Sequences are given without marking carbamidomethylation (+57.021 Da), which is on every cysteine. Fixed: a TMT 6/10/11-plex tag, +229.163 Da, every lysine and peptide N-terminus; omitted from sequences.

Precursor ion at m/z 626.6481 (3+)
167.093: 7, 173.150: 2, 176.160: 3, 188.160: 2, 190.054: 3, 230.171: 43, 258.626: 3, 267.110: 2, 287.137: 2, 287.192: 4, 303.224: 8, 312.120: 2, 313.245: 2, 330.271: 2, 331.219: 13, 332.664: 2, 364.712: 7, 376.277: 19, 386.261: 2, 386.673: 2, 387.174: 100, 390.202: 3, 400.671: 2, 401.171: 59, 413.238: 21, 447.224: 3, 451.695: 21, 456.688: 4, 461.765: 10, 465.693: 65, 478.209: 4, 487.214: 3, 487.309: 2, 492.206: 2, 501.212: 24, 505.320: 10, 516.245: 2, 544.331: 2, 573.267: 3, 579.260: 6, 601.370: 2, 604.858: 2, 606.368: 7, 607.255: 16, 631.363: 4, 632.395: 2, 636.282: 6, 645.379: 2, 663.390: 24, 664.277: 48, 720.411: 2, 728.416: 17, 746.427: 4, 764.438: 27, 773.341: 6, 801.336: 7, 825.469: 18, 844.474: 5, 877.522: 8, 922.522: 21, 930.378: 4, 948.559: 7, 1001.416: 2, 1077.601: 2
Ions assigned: 465.693 -> b6++, 401.171 -> b5++, 664.277 -> b4, 230.171 -> tag ion, 764.438 -> y5, 501.212 -> b7++, 663.390 -> y4, 376.277 -> y1, 607.255 -> b3, 505.320 -> y2, 877.522 -> y6, 606.368 -> y3, 801.336 -> b5, 948.559 -> y7, 579.260 -> a3, 636.282 -> a4, 773.341 -> a5, 930.378 -> b6, 746.427 -> y5-H2O, 456.688 -> b6-H2O++, 390.202 -> b1, 447.224 -> b2, 645.379 -> y4-H2O, 492.206 -> b7-H2O++, 1077.601 -> y8, 1001.416 -> b7, 487.309 -> y2-H2O, 267.110 -> HE internal
Possible sequences:
#1 CGCGHEALTGTEK | 0.99
Elemental formula: C71[13C]8H130N20[15N]2O26S2
Calculated monoisotopic mass: 1876.9177 Da
Mass error: +2.5 ppm
Intensity explained: 57%
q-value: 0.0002
Cleavage: one end was not made by the enzyme
Order taken from the database: none

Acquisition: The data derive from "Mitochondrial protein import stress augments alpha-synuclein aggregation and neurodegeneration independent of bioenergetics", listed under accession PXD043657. Sample origin: Mus musculus. Experimental condition: material: spinal cord, Triton X-100 insoluble fraction; extract: 0.5% Triton X-100 insoluble fraction. Digestion was done with trypsin. Acquired on Orbitrap Fusion Lumos.